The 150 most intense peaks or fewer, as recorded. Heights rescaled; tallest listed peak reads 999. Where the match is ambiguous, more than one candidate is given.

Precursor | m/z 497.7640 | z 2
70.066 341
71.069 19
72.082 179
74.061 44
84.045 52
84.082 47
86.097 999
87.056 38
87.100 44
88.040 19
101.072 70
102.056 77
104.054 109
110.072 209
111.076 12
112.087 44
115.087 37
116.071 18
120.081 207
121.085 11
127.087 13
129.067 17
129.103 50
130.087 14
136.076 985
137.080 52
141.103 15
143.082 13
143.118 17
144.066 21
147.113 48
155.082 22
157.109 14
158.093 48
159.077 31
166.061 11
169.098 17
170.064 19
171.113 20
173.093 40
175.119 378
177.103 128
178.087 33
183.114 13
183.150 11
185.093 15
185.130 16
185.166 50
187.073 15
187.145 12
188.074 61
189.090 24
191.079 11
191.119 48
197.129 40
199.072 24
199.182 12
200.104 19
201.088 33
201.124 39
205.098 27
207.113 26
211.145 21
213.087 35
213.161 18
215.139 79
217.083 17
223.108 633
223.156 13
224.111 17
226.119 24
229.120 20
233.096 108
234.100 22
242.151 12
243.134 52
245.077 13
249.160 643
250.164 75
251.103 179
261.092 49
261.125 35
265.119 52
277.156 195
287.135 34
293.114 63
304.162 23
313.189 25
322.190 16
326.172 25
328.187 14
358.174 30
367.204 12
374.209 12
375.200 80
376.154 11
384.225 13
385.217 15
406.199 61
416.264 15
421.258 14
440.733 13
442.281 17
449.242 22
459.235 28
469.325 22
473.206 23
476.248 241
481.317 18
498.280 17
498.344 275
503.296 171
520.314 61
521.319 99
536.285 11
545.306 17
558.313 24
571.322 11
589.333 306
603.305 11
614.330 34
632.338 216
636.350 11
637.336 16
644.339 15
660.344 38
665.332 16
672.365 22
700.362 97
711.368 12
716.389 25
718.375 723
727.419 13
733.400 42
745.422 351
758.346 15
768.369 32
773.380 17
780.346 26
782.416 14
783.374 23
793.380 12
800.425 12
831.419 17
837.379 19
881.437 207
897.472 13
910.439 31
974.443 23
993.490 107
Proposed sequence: LYEITAER
Assignment confidence: high
PTMs: none
Chemical formula: C44H71N11O15
Theoretical neutral mass: 993.5131 Da
Share of listed intensity explained: 51%
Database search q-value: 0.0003
Precursor neutral mass: 993.513 Da
Matched peaks:
  86.097 imm. L/I
  136.076 imm. Y
  718.375 y6
  249.160 a2
  175.119 y1
  589.333 y5
  476.248 y4
  881.437 y7
  277.156 b2
  700.362 y6-H2O
  375.200 y3
  215.139 IT internal
  102.056 imm. E
  250.164 a2 isotope
  293.114 YE internal
  406.199 b3
  84.045 imm. E-H2O
  265.119 YE-CO internal
  137.080 imm. Y isotope
  243.134 EI internal
  158.093 y1-NH3
  87.100 imm. L/I isotope
  112.087 imm. R-NH3
  74.061 imm. T
  197.129 IT-H2O internal
  173.093 TA internal
  287.135 y2-NH3
  201.088 AE internal
  358.174 y3-NH3
  304.162 y2
  155.082 TA-H2O internal
  157.109 y1-H2O
  187.145 IT-CO internal
  571.322 y5-H2O

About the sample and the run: Organism of origin: Streptomyces rimosus subsp. rimosus. Sample details: material: cells. The proteins were cleaved with trypsin. Tandem mass spectra were obtained on Q Exactive HF. Multiply charged fragments may be listed at their singly charged m/z, since the data were charge-deconvoluted.